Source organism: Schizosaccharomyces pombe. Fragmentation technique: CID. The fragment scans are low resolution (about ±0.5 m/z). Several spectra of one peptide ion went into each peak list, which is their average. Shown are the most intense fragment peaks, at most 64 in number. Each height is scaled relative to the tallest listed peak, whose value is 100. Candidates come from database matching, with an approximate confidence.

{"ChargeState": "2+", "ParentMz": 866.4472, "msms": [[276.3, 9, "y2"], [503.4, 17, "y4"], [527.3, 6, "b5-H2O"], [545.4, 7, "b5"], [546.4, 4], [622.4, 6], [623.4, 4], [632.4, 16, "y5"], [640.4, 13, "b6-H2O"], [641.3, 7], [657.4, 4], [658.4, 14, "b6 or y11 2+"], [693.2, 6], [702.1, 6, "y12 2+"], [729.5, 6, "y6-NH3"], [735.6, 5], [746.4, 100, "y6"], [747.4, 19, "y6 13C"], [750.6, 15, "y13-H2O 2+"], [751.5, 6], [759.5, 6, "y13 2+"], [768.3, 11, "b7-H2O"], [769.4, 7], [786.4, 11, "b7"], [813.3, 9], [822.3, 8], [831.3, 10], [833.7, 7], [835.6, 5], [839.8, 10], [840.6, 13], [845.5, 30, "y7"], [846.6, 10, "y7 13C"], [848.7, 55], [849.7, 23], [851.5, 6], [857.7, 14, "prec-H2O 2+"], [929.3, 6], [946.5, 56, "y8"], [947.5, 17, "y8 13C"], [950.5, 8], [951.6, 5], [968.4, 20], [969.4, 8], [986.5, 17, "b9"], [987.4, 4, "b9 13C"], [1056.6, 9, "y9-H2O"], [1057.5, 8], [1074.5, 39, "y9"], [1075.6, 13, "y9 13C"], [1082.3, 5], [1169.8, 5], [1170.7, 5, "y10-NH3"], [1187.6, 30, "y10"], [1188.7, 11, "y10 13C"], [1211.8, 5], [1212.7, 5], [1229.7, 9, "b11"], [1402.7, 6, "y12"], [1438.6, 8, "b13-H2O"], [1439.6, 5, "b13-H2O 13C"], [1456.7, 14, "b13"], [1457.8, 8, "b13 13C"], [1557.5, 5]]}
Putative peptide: TLDSQLQTVNENITR
Estimated probability: 0.99
Close rivals: none
Chemical formula: C71H122N22O28 | Explained intensity: 67% | Protein: Structural maintenance of chromosomes protein 2 (cut14, P41003) | Location: 299-313 | Species: Schizosaccharomyces pombe